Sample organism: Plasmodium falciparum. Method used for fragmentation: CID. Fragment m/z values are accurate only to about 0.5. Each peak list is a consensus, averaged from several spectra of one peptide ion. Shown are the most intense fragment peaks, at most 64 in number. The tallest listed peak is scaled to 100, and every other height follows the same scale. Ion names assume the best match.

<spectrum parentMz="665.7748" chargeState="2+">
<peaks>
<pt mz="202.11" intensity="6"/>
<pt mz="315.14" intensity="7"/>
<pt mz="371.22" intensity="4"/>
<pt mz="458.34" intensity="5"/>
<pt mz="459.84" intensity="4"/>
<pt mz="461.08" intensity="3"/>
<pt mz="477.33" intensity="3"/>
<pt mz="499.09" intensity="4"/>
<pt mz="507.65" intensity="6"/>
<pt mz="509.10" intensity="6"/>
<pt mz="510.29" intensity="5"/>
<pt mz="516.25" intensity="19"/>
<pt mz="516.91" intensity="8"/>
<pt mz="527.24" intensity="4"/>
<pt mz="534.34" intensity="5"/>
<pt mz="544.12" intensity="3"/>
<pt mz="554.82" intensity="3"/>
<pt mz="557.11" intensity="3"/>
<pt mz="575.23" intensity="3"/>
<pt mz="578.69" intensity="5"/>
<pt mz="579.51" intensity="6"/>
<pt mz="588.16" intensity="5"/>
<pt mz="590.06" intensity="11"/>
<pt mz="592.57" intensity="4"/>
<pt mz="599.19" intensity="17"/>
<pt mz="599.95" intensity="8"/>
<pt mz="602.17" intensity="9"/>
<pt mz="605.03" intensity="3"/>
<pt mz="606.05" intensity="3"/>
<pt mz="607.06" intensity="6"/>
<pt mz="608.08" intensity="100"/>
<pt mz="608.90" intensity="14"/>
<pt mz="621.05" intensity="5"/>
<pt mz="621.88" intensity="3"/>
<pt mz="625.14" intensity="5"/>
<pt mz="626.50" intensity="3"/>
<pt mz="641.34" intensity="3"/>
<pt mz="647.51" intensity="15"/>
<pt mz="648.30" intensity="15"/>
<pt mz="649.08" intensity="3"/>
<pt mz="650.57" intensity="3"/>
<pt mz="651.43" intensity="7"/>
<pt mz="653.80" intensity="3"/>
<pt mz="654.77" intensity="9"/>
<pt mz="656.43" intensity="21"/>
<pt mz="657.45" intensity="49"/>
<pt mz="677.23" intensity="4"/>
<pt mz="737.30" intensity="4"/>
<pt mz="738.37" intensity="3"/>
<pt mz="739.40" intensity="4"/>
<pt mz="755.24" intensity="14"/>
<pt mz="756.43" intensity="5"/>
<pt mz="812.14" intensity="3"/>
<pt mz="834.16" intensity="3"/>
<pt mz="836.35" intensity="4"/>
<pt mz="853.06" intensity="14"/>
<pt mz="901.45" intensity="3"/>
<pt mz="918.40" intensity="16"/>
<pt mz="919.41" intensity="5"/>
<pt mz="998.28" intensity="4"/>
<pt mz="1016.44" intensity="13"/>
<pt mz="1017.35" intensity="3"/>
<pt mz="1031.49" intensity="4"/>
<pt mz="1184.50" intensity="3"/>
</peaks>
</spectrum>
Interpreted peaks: b2 at 202.11, b3 at 315.14, y3 at 371.22, y4 at 458.34, y9-H3PO4++ at 516.25, y5-H3PO4 at 527.24, b5-NH3 at 575.23, y6-H3PO4 at 641.34, y6 at 739.40, y7-H3PO4 at 755.24, y7-H3PO4 13C at 756.43, y7-NH3 at 836.35, y8-H3PO4 at 918.40, y8-H3PO4 13C at 919.41, y8 at 1016.44, y8 13C at 1017.35, y9-H3PO4 at 1031.49, b10 at 1184.50
Proposed peptides:
- SNIYNNS[Phospho]SSHK	leaning
- SNIYNNSS[Phospho]SHK	doubtful
Same sequence; the site is what is uncertain.